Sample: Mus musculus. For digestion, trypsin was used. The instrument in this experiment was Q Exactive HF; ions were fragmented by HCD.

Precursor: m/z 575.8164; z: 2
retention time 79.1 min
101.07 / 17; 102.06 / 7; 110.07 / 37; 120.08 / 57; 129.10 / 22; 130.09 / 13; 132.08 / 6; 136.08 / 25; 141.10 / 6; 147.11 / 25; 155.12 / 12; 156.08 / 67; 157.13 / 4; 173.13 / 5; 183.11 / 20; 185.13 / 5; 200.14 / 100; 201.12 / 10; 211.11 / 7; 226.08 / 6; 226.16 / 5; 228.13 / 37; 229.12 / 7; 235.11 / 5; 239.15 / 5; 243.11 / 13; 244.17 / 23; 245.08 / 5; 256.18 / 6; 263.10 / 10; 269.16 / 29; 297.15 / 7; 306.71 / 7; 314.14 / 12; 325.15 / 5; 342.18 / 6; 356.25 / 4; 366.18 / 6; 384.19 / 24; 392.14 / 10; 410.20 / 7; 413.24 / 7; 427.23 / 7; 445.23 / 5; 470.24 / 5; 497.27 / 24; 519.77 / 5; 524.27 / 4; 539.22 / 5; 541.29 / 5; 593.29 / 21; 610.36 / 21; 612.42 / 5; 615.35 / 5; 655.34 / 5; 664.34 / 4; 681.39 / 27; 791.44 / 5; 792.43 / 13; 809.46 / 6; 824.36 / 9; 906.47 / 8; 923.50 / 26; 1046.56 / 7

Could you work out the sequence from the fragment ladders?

Precursor m/z = 575.8164, charge = 2+, neutral mass = 1149.618 Da.

y ladder from the C-terminus, baseline water + proton = 19.018:
y1 156.08: +137.06 = H
y2 269.16: +113.08 = L/I
y3 384.19: +115.03 = D
y4 497.27: +113.08 = L/I
y5 610.36: +113.09 = L/I
y6 681.39: +71.03 = A
y7 809.46: +128.07 = Q
y8 923.50: +114.04 = N
Interval from the last y ion to the full peptide (MH+): 227.13 = tentatively A + R, or L/I + N, or Q + V, order unknown

Reading from the N-terminal end, the b series starts at a proton (1.007):
b2 228.13: +227.12 = tentatively A + R, or L/I + N, or Q + V, order unknown
b3 342.18: +114.05 = N
b4 470.24: +128.06 = Q

Result: <227.12>NQALLDLH, incomplete where a mass is shown. L is written for L/I.

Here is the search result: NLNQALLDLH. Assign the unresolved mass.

227.12 = NL (calculated 227.127)
Total: 1149.614 Da calculated, 1149.618 Da from the precursor.

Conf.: confident, 99%
Peak identities: 200.14 a2, 156.08 y1, 110.07 imm. H, 228.13 b2, 269.16 y2, 681.39 y6, 923.50 y8, 384.19 y3, 497.27 y4, 610.36 y5, 101.07 imm. Q, 243.11 internal NQ, 792.43 y7-NH3, 314.14 internal NQA, 201.12 internal LD-CO, 906.47 y8-NH3, 413.24 internal ALLD, 211.11 b2-NH3, 427.23 internal LNQA, 229.12 internal LD, 809.46 y7, 366.18 y3-H2O, 342.18 b3, 325.15 b3-NH3, 185.13 internal AL, 470.24 b4, 791.44 y7-H2O, 157.13 internal AL-CO